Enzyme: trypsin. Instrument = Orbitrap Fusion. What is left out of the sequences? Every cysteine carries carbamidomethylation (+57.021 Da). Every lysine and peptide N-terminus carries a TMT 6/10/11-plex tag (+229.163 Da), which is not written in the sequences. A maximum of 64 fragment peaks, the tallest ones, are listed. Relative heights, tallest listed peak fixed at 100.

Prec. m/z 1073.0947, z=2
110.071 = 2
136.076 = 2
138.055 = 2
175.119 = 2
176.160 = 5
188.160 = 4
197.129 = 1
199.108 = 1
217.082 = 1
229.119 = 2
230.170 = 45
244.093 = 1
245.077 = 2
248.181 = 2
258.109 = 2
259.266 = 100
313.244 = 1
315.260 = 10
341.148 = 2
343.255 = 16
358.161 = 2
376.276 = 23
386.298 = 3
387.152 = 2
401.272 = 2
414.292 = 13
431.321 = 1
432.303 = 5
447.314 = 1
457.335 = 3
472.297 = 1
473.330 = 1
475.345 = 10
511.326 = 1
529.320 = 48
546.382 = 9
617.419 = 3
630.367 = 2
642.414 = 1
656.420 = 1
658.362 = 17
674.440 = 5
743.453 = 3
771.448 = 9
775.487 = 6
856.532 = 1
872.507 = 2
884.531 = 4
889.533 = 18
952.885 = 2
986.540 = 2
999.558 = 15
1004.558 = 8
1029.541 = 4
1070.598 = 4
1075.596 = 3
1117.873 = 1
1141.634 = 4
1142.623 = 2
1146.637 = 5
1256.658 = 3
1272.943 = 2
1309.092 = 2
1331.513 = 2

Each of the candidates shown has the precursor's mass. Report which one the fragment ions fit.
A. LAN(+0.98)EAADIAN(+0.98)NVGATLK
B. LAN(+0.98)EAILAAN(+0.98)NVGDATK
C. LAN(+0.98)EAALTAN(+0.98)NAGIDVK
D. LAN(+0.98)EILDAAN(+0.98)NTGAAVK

D, LAN(+0.98)EILDAAN(+0.98)NTGAAVK. The counts of b and y ions that match are 5 for A, 5 for B, 6 for C and 20 for D.

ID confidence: 0.99
Peaks accounted for:
ion	m/z
y1	376.276
y2	475.345
y3	546.382
y4	617.419
y5	674.440
y6	775.487
y7	889.533
y8	1004.558
y9	1075.596
y10	1146.637
b1	343.255
b2	414.292
b3	529.320
b4	658.362
b5	771.448
b6	884.531
b7	999.558
b8	1070.598
b9	1141.634
b10	1256.658
y2-H2O	457.335
y7-NH3	872.507
y8-H2O	986.540
a1	315.260
a2	386.298
a4	630.367
a5	743.453
a6	856.532
int N(+0.98)E-CO	217.082
int LD	229.119
int N(+0.98)E	245.077
int DAA	258.109
int N(+0.98)EI	358.161
tag ion	230.170